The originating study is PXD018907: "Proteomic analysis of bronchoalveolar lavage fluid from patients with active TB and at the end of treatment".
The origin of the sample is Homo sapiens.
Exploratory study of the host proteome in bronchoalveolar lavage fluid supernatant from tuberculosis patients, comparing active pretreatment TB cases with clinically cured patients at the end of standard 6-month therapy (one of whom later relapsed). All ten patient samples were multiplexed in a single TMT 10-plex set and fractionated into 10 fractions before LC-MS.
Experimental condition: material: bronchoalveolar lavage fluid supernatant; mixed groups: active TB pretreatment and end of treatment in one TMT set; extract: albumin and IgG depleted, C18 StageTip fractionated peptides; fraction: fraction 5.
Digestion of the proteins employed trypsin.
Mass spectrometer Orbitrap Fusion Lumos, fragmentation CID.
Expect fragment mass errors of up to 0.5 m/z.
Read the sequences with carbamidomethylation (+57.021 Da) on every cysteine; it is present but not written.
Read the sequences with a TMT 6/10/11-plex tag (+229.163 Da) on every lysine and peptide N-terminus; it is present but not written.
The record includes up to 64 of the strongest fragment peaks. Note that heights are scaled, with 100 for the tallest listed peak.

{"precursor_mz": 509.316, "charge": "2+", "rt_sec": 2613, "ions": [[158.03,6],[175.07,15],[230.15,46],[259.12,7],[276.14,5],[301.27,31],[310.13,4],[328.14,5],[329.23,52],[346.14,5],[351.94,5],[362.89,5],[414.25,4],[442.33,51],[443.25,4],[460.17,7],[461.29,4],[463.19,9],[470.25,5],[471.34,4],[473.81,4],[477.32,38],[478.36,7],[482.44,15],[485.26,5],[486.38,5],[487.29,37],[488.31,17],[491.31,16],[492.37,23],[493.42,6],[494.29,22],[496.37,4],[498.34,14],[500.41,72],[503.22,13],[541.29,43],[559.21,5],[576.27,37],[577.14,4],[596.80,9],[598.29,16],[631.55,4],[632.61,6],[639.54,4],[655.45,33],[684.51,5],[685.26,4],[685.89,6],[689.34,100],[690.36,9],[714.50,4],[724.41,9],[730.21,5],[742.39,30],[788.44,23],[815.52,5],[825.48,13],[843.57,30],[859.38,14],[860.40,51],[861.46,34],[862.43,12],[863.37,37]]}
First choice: VLVGGSTR - 0.99
Modifications: only the fixed ones
Theoretical neutral mass: 1016.6181 Da
Share of listed intensity explained: 57%
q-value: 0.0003
Measured neutral mass: 1016.617 Da
Termini: one end was not made by the enzyme
Order taken from the database: none
Peak assignments: 175.07: y1 | 276.14: y2 | 477.32: y5 | 576.27: y6 | 689.34: y7 | 329.23: b1 | 442.33: b2 | 541.29: b3 | 598.29: b4 | 655.45: b5 | 742.39: b6 | 843.57: b7 | 158.03: y1-NH3 | 259.12: y2-NH3 | 346.14: y3-NH3 | 460.17: y5-NH3 | 559.21: y6-NH3 | 724.41: b6-H2O | 825.48: b7-H2O | 301.27: a1 | 414.25: a2 | 815.52: a7 | 500.41: precursor-H2O(2+) | 443.25: b2 M+1 | 478.36: y5 M+1 | 577.14: y6 M+1 | 690.36: y7 M+1